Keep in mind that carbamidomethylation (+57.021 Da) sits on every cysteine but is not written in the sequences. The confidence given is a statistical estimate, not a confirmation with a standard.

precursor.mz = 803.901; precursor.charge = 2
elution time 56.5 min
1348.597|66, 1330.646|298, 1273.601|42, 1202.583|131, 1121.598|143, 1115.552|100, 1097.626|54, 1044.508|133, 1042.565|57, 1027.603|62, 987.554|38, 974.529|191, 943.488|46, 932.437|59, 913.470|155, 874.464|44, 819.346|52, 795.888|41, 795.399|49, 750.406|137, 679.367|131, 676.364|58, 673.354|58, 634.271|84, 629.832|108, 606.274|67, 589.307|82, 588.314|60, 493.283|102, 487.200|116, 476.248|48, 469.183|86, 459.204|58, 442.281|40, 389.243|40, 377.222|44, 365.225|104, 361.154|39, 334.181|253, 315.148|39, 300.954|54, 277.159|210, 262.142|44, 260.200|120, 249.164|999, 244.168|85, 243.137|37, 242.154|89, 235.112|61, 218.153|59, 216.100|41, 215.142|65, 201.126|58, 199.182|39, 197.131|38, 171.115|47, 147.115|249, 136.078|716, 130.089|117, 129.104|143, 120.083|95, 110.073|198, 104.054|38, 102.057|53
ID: YIGASAMYAWQFAK - 99%
Cleavages seen: 12 of 13
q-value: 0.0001
Precursor neutral mass: 1605.787 Da
Residues whose order the peaks leave open: Y1-I2
Assignments:
147.115  y1
218.153  y2
365.225  y3
493.283  y4
679.367  y5
750.406  y6
913.470  y7
1044.508  y8
1115.552  y9
1202.583  y10
1330.646  y12
277.159  b2
334.181  b3
129.104  y1-H2O
130.089  y1-NH3
201.126  y2-NH3
249.164  a2
171.115  internal-IG
216.100  internal-GAS
235.112  internal-YA
242.154  internal-IGA
315.148  internal-WQ
104.054  immonium M
120.083  immonium F
136.078  immonium Y

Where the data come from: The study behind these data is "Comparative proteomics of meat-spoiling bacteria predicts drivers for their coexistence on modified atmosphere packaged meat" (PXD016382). The sample: material: bacterial cells; medium: meat simulation medium; time: exponential growth phase. The peptides come from proteins digested with trypsin. Data were collected with HCD fragmentation on Q Exactive HF-X.